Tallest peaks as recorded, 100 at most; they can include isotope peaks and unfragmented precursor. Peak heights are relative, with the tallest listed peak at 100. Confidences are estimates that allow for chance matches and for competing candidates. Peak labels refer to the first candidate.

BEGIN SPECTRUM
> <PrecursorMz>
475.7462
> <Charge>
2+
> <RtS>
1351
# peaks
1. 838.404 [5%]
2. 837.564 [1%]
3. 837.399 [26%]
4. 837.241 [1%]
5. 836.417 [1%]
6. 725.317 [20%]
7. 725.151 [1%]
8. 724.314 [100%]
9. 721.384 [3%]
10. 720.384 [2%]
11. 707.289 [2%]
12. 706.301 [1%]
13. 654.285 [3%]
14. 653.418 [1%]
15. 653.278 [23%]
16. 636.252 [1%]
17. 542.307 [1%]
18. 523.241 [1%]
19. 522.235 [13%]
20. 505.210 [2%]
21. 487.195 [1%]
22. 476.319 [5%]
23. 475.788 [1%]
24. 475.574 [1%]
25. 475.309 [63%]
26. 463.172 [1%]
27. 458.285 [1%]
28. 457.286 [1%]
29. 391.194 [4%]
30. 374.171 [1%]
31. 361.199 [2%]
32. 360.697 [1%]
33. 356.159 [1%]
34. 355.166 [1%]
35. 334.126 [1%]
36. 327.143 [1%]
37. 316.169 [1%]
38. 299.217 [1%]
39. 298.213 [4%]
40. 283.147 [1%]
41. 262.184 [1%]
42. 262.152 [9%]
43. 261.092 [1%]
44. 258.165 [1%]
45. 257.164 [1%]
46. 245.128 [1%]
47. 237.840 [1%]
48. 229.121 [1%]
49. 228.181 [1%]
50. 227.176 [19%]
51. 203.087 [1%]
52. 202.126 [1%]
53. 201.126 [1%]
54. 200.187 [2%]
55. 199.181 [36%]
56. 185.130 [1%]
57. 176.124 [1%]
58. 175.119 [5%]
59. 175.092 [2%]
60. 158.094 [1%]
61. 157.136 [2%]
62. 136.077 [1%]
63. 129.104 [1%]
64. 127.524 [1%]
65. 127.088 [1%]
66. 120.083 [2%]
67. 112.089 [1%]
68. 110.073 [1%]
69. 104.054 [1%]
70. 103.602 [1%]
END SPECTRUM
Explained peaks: 175.119 = y1 +R | 262.152 = y2 +S | 391.194 = y3 +E | 522.235 = y4 +M | 653.278 = y5 +M | 327.143 = y5++ | 724.314 = y6 +A | 837.399 = y7 +L | 227.176 = b2 +IL | 298.213 = b3 +A | 158.094 = y1-NH3 | 245.128 = y2-NH3 | 374.171 = y3-NH3 | 505.210 = y4-NH3 | 636.252 = y5-NH3 | 706.301 = y6-H2O | 707.289 = y6-NH3 | 199.181 = a2 | 157.136 = int LA-CO | 175.092 = int AM-CO | 185.130 = int LA | 203.087 = int AM | 261.092 = int ME | 316.169 = int LAM | 334.126 = int AMM | 463.172 = int AMME | 104.054 = immonium M | 112.089 = immonium R-NH3 | 176.124 = y1 isotope | 200.187 = a2 isotope | 228.181 = b2 isotope | 299.217 = b3 isotope | 523.241 = y4 isotope | 654.285 = y5 isotope | 725.317 = y6 isotope | 838.404 = y7 isotope
First choice: ILAMMESR (confidence 0.99)
Modified residues: none | Chemical formula: C39H71N11O12S2 | Precursor error: +5.6 ppm | Matched intensity: 75% | Cleavages seen: 7 of 7 | Protein match: Transcription termination/antitermination protein NusG (nusG, Q727D2) | Residues: 113-120 | Species: Nitratidesulfovibrio vulgaris | Measured neutral mass: 949.478 Da

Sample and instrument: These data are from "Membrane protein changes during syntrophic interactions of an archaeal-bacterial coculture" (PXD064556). The study covers Nitratidesulfovibrio vulgaris str. Hildenborough and Methanococcus maripaludis S2. Protease for the digest: trypsin. Tandem mass spectra were obtained on Orbitrap Exploris 480 by means of HCD fragmentation.